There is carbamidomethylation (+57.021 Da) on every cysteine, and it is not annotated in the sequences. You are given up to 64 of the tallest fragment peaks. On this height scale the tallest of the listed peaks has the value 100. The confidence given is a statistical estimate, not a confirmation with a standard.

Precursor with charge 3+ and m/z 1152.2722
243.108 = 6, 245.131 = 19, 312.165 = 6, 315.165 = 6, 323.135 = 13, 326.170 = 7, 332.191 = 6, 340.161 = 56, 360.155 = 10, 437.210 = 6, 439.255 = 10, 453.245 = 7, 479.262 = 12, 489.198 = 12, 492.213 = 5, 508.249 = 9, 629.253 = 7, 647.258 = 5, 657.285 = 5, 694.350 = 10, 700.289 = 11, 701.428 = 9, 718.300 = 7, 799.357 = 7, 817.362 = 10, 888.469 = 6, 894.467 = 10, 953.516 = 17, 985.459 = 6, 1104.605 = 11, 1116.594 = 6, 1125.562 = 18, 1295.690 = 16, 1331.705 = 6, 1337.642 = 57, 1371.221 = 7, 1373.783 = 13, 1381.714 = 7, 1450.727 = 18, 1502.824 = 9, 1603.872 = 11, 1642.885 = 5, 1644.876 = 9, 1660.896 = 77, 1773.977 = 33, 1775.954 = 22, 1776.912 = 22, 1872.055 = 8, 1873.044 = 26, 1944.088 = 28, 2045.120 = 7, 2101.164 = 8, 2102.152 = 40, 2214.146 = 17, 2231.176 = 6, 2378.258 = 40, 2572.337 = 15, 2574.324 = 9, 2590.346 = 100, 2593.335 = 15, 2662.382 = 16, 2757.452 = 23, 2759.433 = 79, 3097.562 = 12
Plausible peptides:
1. MLLPNQPAPDFEGTAVIGTELRPISLSQFQGK, 99%
Elemental formula: C155H248N40O47S | Mass error: -0.5 ppm | Neutral mass: 3453.795 Da | Residues the ladder does not order: M1-L2, P4-A8, P9-D10, L21-R22, P23-I24, S25-L26, S27-Q28, Q30-K32
Ions assigned: 243.108: NQ internal, 245.131: b2, 315.165: y3-17, 332.191: y3, 340.161: PNQ internal, 360.155: PDF internal, 437.210: PNQP internal, 453.245: LPNQ internal, 479.262: y4, 489.198: PDFE internal, 508.249: PNQPA internal, 657.285: PAPDFE internal, 694.350: y6, 894.467: y8, 1104.605: y10, 1371.221: y26-17^2+, 1373.783: y12, 1502.824: y13, 1603.872: y14, 1642.885: y15-18, 1660.896: y15, 1773.977: y16, 1776.912: b17-18, 1873.044: y17, 1944.088: y18, 2045.120: y19, 2102.152: y20, 2214.146: y21-17, 2231.176: y21, 2378.258: y22, 2572.337: y24-18, 2590.346: y24, 3097.562: y29

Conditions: Sample: Schistosoma mansoni. The sample: material: male posterior third (back end); time: adult, 45 days after mouse infection; sex: male. Protease for the digest: trypsin.